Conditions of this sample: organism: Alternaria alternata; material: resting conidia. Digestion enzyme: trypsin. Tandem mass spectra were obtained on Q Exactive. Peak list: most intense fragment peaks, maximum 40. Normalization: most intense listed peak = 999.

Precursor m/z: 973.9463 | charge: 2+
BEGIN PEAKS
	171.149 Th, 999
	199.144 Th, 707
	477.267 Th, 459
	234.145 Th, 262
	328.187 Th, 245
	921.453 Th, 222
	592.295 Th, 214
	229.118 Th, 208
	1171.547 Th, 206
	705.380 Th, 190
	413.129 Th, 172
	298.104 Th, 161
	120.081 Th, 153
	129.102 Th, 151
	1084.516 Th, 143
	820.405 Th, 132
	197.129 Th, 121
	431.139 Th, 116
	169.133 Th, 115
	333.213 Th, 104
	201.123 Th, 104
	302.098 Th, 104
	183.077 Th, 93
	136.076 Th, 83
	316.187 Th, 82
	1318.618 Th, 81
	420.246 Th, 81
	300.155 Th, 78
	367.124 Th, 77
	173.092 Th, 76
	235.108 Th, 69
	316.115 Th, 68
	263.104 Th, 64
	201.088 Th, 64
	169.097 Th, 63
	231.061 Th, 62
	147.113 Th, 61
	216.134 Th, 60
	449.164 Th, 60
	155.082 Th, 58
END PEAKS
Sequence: VVEADDFSYTDLDGSVSK
Certainty: 0.99
Other possibilities: none found
Elemental formula: C84H127N19O34 | Theoretical neutral mass: 1945.8793 Da | Explained intensity: 91% | Bond coverage: 14 of 17 | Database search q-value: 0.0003 | Observed mass: 1945.878 Da
Fragment annotation: 171.149 [a2+] | 199.144 [b2+] | 477.267 [y5+] | 234.145 [y2+] | 328.187 [b3+] | 921.453 [y9+] | 592.295 [y6+] | 229.118 [internal VE] | 1171.547 [y11+] | 705.380 [y7+] | 298.104 [internal EAD-H2O] | 120.081 [Imm-F] | 129.102 [y1-H2O+] | 1084.516 [y10+] | 820.405 [y8+] | 431.139 [internal EADD] | 333.213 [y3+] | 201.123 [internal VE-CO] | 302.098 [internal ADD] | 183.077 [internal EA-H2O] | 136.076 [Imm-Y] | 316.187 [y3-NH3+] | 1318.618 [y12+] | 420.246 [y4+] | 300.155 [internal VEA] | 173.092 [internal EA-CO] | 235.108 [internal FS] | 316.115 [internal EAD] | 263.104 [internal DF] | 201.088 [internal EA] | 231.061 [internal DD] | 147.113 [y1+] | 216.134 [y2-H2O+] | 449.164 [internal ADDF]